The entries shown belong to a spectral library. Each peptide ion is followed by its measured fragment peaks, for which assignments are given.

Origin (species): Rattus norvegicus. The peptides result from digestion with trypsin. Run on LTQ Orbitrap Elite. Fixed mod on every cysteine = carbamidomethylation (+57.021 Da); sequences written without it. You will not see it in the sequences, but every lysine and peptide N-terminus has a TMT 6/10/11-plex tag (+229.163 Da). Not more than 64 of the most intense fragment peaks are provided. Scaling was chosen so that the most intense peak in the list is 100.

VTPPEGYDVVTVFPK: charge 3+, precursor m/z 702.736
picco 101.071: 11
picco 102.055: 10 imm(E)
picco 110.071: 15
picco 120.081: 15 imm(F)
picco 136.076: 35 imm(Y)
picco 175.119: 12
picco 183.113: 8
picco 193.097: 11
picco 198.076: 18
picco 213.087: 11
picco 230.170: 57 intact tag
picco 248.181: 8
picco 250.176: 8
picco 282.182: 7
picco 310.140: 9
picco 336.118: 14 GYD internal
picco 343.255: 10
picco 345.112: 22
picco 376.276: 56 y1+
picco 405.730: 11
picco 430.286: 32 b2+
picco 463.308: 12
picco 473.328: 100 y2+
picco 475.348: 8
picco 489.362: 8
picco 490.321: 35
picco 542.353: 8
picco 575.348: 8
picco 575.786: 10
picco 578.337: 7
picco 584.778: 17
picco 589.391: 12
picco 612.408: 10
picco 620.397: 39 y3+
picco 632.325: 15
picco 646.412: 26
picco 659.264: 13 PPEGYD internal
picco 671.390: 15
picco 675.387: 13
picco 688.867: 14
picco 719.472: 9 y4+
picco 727.438: 9
picco 730.894: 7
picco 732.460: 14
picco 746.340: 8
picco 753.437: 27 b5+
picco 757.453: 8
picco 760.455: 66
picco 775.458: 12
picco 799.446: 12
picco 810.455: 22 b6+
picco 820.524: 8
picco 845.468: 22
picco 845.556: 10
picco 859.431: 8
picco 873.543: 14
picco 876.522: 9
picco 888.549: 11
picco 973.540: 7
picco 1055.610: 9
picco 1071.517: 24
picco 1072.498: 12
picco 1088.547: 42 b8+
picco 1168.572: 9
Certainty: 0.99